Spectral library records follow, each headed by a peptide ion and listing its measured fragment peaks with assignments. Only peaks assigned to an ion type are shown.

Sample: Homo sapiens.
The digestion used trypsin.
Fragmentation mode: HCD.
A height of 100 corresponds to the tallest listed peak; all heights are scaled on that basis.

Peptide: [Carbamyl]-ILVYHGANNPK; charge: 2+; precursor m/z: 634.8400
129.066 (4) = int GA
129.102 (100) = a1
130.086 (28) = y1-NH3
136.075 (98) = Imm-Y
147.113 (50) = y1
157.096 (44) = b1
185.164 (8) = int LV-CO
186.087 (4) = int AN
213.159 (6) = int LV
244.164 (37) = y2
270.180 (82) = b2
369.188 (20) = y7++
369.249 (19) = b3
450.716 (9) = y8++
500.255 (18) = y9++
543.282 (6) = y5
556.793 (7) = y10++
600.308 (51) = y6
737.366 (42) = y7
883.408 (8) = y8-NH3
900.417 (43) = y8
999.501 (15) = y9
Confidence: 0.99

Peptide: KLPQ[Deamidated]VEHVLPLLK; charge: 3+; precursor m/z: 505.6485
129.102 (100) = y1-H2O
130.086 (18) = y1-NH3
147.112 (25) = y1
187.143 (2) = y3++
214.190 (2) = a2
224.175 (8) = b2-H2O
225.159 (6) = b2-NH3
242.185 (12) = b2
260.196 (19) = y2
324.227 (8) = int LPL
326.170 (11) = int PQ[Deamidated]V
350.217 (2) = int HVL
366.175 (7) = int VEH
373.279 (3) = y3
408.715 (3) = b7-NH3++
410.274 (9) = y7++
417.228 (7) = b7++
425.253 (5) = y11+++
455.212 (11) = int PQ[Deamidated]VE
458.250 (2) = b8-NH3++
465.244 (4) = int VEHV
466.763 (5) = b8++
470.332 (37) = y4
479.260 (3) = int EHVL
499.969 (3) = precursor-NH3+++
523.304 (4) = b9++
524.330 (7) = y9++
579.842 (4) = y10-H2O++
583.416 (15) = y5
588.850 (5) = y10++
592.270 (18) = int PQ[Deamidated]VEH
619.366 (2) = b11-H2O++
628.369 (2) = b11++
637.377 (61) = y11++
679.366 (3) = b6-NH3
682.483 (13) = y6
691.337 (18) = int PQ[Deamidated]VEHV
693.922 (5) = y12++
696.394 (3) = b6
819.543 (12) = y7
833.445 (5) = b7
930.574 (2) = y8-H2O
948.584 (10) = y8
1045.602 (4) = b9
1047.652 (8) = y9
1176.687 (3) = y10
Confidence: 0.99

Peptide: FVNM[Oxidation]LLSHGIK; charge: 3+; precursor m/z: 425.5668
120.081 (100) = Imm-F
129.102 (35) = y1-H2O
130.086 (16) = y1-NH3
147.112 (22) = y1
219.148 (47) = a2
242.185 (2) = y2-H2O
247.143 (7) = b2
260.196 (8) = y2
282.117 (7) = int SHG
317.217 (14) = y3
327.700 (3) = y6++
338.180 (3) = int LSH
361.188 (3) = b3
375.167 (7) = int NM[Oxidation]L
395.201 (8) = int LSHG
454.276 (7) = y4
457.763 (2) = y8++
482.781 (4) = y9-CH4SO++
506.265 (3) = y9-NH3++
508.218 (3) = b4
514.782 (8) = y9++
541.308 (21) = y5
654.391 (20) = y6
767.476 (23) = y7
Confidence: 0.99

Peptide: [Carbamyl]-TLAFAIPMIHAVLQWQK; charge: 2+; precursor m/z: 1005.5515
120.081 (7) = Imm-F
129.102 (3) = y1-H2O
130.086 (3) = y1-NH3
145.061 (2) = b1
147.112 (6) = y1
157.133 (13) = int LA-CO
159.091 (3) = Imm-W
185.128 (49) = int LA
219.112 (6) = int AF
229.099 (2) = int PM
240.133 (30) = b2-H2O
242.149 (2) = int LQ
258.144 (36) = b2
275.170 (3) = y2
290.150 (10) = int AFA
301.186 (2) = a3
308.169 (2) = int HAV
311.168 (2) = b3-H2O
329.181 (100) = b3
332.195 (2) = int LAF
342.184 (2) = int IPM
403.233 (3) = int LAFA
421.252 (2) = int IHAV
461.250 (8) = y3
476.248 (94) = b4
479.241 (3) = int PMIH
547.286 (59) = b5
550.281 (10) = int PMIHA
572.282 (3) = y4-NH3
589.312 (4) = y4
649.349 (14) = int PMIHAV
660.369 (3) = b6
675.868 (22) = y11++
702.388 (11) = y5
801.460 (10) = y6
872.498 (10) = y7
992.520 (2) = y8-NH3
1009.567 (14) = y8
1333.693 (7) = y11-NH3
1350.729 (98) = y11
1463.822 (12) = y12
1534.854 (11) = y13
1681.912 (2) = y14
1682.927 (3) = y14 isotope
Confidence: 0.99

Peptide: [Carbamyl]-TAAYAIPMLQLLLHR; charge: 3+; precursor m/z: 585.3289
136.076 (38) = Imm-Y
145.061 (5) = b1
157.133 (4) = int AI-CO
175.118 (9) = y1
185.128 (3) = int AI
198.086 (57) = b2-H2O
201.105 (10) = int PM-CO
207.113 (19) = int AY-CO
216.097 (23) = b2
229.100 (8) = int PM
235.107 (38) = int AY
242.150 (4) = int LQ
287.133 (30) = b3
306.143 (44) = int AAY
342.184 (7) = int IPM
348.194 (5) = int YAI
377.182 (9) = int AAYA
538.346 (8) = y4
560.836 (76) = y9++
617.368 (8) = y10++
651.429 (21) = y5
779.480 (27) = y6
892.572 (27) = y7
1023.605 (8) = y8
1120.663 (100) = y9
Confidence: 0.99